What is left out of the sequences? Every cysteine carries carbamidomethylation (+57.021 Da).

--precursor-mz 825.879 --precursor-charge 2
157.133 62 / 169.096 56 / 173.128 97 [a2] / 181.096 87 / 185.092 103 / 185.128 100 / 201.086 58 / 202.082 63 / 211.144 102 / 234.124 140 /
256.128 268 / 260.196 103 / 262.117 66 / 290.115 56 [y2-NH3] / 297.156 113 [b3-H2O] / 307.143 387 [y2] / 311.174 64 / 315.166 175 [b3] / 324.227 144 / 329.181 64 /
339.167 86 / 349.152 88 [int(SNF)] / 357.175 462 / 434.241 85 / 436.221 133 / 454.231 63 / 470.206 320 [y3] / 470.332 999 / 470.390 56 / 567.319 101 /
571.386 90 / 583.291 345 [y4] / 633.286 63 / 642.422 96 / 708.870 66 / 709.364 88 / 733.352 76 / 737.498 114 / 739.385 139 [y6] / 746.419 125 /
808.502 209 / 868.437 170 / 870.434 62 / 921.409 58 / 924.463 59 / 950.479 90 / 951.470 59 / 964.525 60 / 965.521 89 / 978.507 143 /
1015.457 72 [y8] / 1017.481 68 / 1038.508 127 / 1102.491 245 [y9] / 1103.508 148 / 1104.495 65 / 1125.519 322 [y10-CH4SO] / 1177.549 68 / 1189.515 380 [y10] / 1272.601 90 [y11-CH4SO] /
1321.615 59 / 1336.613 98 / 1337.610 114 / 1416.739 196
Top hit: LSNFSSM(+15.99)EGVLYCK 0.99
Chemical formula: C71H111N17O24S2
Intensity explained: 32%
Bond coverage: 8 of 13
Precursor neutral mass: 1649.743 Da
Order not shown by the fragments: L1-N3, M7-E8, G9-V10, C13-K14

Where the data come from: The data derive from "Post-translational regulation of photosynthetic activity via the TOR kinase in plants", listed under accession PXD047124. The sample under study is from Nicotiana benthamiana. Experimental condition: material: leaf; treatment: biotin labelling; extract: streptavidin enrichment of biotinylated proteins. Protease: trypsin. The peptide ions were fragmented by HCD; the mass spectrometer was Q Exactive.